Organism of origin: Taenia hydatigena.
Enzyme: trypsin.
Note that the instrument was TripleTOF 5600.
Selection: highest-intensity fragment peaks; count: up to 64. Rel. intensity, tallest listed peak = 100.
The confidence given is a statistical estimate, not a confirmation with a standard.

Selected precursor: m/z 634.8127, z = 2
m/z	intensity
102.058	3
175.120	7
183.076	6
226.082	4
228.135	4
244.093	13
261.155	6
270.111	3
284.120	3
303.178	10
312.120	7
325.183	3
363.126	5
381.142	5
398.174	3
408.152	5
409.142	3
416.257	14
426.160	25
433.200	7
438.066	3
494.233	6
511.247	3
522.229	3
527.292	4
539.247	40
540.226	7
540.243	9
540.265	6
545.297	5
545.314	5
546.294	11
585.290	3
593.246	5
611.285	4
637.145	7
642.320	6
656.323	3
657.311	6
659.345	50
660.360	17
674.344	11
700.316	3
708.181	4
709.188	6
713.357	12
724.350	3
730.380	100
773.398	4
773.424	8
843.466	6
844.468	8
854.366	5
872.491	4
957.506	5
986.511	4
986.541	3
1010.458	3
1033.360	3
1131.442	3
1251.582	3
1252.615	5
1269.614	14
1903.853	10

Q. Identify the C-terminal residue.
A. The residue is arginine (R).

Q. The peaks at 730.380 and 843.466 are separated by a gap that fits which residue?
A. Here the gap is 113.086, a match for leucine or isoleucine (L/I) with its residue mass of 113.084.

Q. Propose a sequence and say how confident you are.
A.
1. [-17.0265]-QAENLANELQR: confident, 99%

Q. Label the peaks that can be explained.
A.
m/z 175.120: y1
m/z 183.076: b2
m/z 226.082: internal EN-18
m/z 228.135: internal NL
m/z 244.093: internal EN
m/z 284.120: a3
m/z 303.178: y2
m/z 312.120: b3
m/z 408.152: b4-18
m/z 409.142: b4-17
m/z 416.257: y3
m/z 426.160: b4
m/z 511.247: a5
m/z 522.229: b5-17
m/z 527.292: y4-18
m/z 539.247: b5
m/z 545.297: y4
m/z 593.246: b6-17
m/z 642.320: y5-17
m/z 659.345: y5
m/z 713.357: y6-17
m/z 730.380: y6
m/z 843.466: y7
m/z 957.506: y8

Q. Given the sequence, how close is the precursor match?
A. Calc. m/z 634.8151, error -3.8 ppm.

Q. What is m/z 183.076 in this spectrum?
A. Ion b2 is the peak at m/z 183.076: the first 2 residues (QA), charge 1+.

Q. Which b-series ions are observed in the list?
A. b2, b3, b4 and b5.